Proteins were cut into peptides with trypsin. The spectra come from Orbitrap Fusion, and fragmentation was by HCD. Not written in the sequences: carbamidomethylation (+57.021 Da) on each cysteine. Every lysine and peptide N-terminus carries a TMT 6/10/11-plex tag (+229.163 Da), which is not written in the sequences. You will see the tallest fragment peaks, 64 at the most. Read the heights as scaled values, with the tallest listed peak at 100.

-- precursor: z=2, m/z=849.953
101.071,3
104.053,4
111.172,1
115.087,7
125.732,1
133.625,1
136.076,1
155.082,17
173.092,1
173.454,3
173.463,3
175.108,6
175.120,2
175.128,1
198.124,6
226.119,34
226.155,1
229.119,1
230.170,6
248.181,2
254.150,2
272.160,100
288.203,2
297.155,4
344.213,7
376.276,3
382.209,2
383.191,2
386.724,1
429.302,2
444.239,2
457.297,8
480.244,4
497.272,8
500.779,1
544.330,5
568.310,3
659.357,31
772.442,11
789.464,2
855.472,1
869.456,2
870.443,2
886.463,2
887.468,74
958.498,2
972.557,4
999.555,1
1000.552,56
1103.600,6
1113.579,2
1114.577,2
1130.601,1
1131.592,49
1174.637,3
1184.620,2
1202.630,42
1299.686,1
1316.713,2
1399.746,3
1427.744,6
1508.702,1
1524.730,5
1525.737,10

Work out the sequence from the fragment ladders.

Precursor m/z 849.953 at 2+ works out to 1697.891 Da neutral mass.

y ladder, read from the C-terminal end, beginning with water plus a proton (19.018):
y ion 175.108: +156.090 = tentatively R, or G + V, order unknown
y ion 272.160: +97.052 = P
y ion 497.272: +225.112 = tentatively P + Q, order unknown
y ion 568.310: +71.038 = A
Going from the last y ion to the whole peptide (MH+): 1130.59 = an open gap

The b ions, taken from the N-terminus, build up from a proton (1.007):
b1 344.213: +343.206 = N with the terminal +229.16
b2 457.297: +113.084 = L/I
b3 544.330: +87.033 = S
b4 659.357: +115.027 = D
b5 772.442: +113.085 = L/I
b6 887.468: +115.026 = D
b7 1000.552: +113.084 = L/I
b8 1131.592: +131.040 = M
b9 1202.630: +71.038 = A
b10 1299.686: +97.056 = P
b11 1427.744: +128.058 = Q
Step from the last b ion to MH+ less water: 253.14 = tentatively P + R, order unknown

Partial sequence: NLSDLDLMAPQP{156.090}. Mass does not tell L from I, so L stands for either.

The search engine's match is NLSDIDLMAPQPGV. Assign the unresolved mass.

156.090: GV, 156.090 by calculation
The peptide's calculated mass is 1697.886 Da.

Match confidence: 99%
Fragment annotation: y2 175.108; y3 272.160; y5 497.272; y6 568.310; b1 344.213; b2 457.297; b3 544.330; b4 659.357; b5 772.442; b6 887.468; b7 1000.552; b8 1131.592; b9 1202.630; b10 1299.686; b11 1427.744; y3-H2O 254.150; y4-H2O 382.209; y4-NH3 383.191; y5-NH3 480.244; b6-H2O 869.456; b6-NH3 870.443; b8-H2O 1113.579; b9-H2O 1184.620; a2 429.302; a7 972.557; a8 1103.600; a9 1174.637; a11 1399.746; internal PG 155.082; internal PQ-CO 198.124; internal PQ 226.119; internal DI 229.119; internal APQ 297.155; Q immonium 101.071; M immonium 104.053; intact tag 230.170; b8-H2O M+1 1114.577